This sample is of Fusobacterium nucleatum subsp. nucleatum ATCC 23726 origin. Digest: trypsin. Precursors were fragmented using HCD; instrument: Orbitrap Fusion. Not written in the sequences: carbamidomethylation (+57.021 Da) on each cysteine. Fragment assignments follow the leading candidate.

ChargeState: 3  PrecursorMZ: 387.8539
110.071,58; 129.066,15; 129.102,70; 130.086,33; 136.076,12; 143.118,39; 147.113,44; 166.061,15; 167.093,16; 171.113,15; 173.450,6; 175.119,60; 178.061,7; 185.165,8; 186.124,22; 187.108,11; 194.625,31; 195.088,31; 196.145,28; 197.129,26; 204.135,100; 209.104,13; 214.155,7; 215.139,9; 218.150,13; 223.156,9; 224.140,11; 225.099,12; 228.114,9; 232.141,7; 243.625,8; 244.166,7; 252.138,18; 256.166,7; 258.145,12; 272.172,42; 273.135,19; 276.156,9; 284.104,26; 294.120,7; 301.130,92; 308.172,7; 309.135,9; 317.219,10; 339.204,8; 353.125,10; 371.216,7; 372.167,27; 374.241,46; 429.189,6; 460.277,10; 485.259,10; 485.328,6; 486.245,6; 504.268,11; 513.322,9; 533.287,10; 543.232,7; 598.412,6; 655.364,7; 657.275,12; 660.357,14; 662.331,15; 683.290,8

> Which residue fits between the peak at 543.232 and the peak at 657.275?
Observed 114.043, residue mass 114.043, matched to asparagine (N).

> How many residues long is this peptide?
It has 11 residues.

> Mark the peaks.
147.113 y1; 204.135 y2; 317.219 y3; 374.241 y4; 301.130 b2; 372.167 b3; 429.189 b4; 543.232 b5; 657.275 b6; 129.102 y1-H2O; 130.086 y1-NH3; 186.124 y2-H2O; 187.108 y2-NH3; 273.135 a2; 110.071 immonium H; 136.076 immonium Y

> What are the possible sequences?
YHAGNNMGIGK 0.99

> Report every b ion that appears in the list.
b2, b3, b4, b5 and b6.

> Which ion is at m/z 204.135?
The signal at m/z 204.135 corresponds to y2, namely the last 2 residues (GK), charge 1+.

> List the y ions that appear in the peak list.
y1, y2, y3 and y4.